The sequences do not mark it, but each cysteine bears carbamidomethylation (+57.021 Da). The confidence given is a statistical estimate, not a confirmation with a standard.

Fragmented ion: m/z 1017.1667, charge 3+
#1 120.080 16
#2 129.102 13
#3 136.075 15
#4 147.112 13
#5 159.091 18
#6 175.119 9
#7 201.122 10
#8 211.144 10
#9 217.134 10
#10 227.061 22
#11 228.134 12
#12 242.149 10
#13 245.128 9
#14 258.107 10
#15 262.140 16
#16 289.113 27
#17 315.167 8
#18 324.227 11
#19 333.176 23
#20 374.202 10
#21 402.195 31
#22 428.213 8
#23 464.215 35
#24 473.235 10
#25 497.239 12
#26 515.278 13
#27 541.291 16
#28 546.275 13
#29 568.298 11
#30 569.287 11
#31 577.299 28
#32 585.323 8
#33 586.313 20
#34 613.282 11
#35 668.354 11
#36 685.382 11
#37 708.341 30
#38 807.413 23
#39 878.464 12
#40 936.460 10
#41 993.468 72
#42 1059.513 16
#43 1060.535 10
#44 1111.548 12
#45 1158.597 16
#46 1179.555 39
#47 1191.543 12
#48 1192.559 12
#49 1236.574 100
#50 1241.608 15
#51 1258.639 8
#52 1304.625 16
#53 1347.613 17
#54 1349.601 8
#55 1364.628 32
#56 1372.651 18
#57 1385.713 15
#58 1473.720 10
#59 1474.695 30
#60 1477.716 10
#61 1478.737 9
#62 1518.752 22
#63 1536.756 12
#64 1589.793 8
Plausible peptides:
  SSNLLAVETASLEEQLQGWGEVMLMADK - near certain
Modifications: none | Precursor mass error: -0.0 ppm | Organism: Mus musculus | Neutral mass: 3048.478 Da | Stretches of unproven order: S1-N3, E8-Q15
Annotated peaks:
mz,ion
1236.574,y11
993.468,y9
1179.555,y10
464.215,y4
1364.628,y12
402.195,b4
708.341,y6
577.299,y5
289.113,b3
333.176,y3
807.413,y7
586.313,b6
159.091,imm(W)
1347.613,y12-NH3
262.140,y2
515.278,b5
129.102,y1-H2O
147.112,y1
228.134,internal NL
497.239,y9++
569.287,b6-NH3
685.382,b7
668.354,b7-NH3
568.298,b6-H2O
374.202,a4
936.460,y8
242.149,internal QL
201.122,internal SL
258.107,internal EQ
1477.716,y13
245.128,internal ML
315.167,y3-H2O

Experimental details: This sample is of Mus musculus origin. Experimental condition: strain: Hepa 1-6 syngeneic tumor; material: tumor tissue, formalin-fixed paraffin-embedded. Proteolytic enzyme: trypsin. Which instrument? Orbitrap Exploris 480.